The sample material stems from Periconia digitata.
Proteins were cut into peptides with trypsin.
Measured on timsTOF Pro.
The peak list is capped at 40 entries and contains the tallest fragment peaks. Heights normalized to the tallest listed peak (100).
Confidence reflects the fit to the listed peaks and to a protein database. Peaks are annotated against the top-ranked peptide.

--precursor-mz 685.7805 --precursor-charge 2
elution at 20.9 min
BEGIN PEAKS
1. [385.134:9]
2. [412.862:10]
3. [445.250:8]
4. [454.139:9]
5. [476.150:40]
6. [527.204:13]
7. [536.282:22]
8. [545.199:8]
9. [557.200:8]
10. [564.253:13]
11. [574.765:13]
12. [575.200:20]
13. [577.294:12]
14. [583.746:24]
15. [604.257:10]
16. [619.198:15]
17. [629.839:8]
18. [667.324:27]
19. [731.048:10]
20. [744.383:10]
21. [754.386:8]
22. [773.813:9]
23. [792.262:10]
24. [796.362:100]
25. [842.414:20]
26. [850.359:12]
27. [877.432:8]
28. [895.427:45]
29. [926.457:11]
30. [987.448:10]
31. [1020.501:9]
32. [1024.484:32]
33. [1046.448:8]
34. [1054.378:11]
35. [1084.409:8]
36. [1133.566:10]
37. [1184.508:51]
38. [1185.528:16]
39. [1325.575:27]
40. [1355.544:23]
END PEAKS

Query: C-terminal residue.
Lysine (K)

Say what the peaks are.
476.15: b4, 536.28: y5, 557.20: b5-18, 583.75: y10-18^2, 667.32: y6, 796.36: y7, 877.43: y8-18, 895.43: y8, 1024.48: y9, 1184.51: y10

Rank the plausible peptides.
GEC[Carbamidomethyl]EVEMGNAFK
Posterior probability: 0.99

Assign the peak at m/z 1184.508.
Peak at m/z 1184.508, assigned y10: the last 10 residues (CEVEMGNAFK), charge 1+.

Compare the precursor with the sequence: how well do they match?
Since the calculated m/z is 685.7894, the error works out to -13.0 ppm.

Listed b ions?
b4.

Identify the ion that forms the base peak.
Assignment for m/z 796.362: y7, i.e. the last 7 residues (EMGNAFK), charge 1+.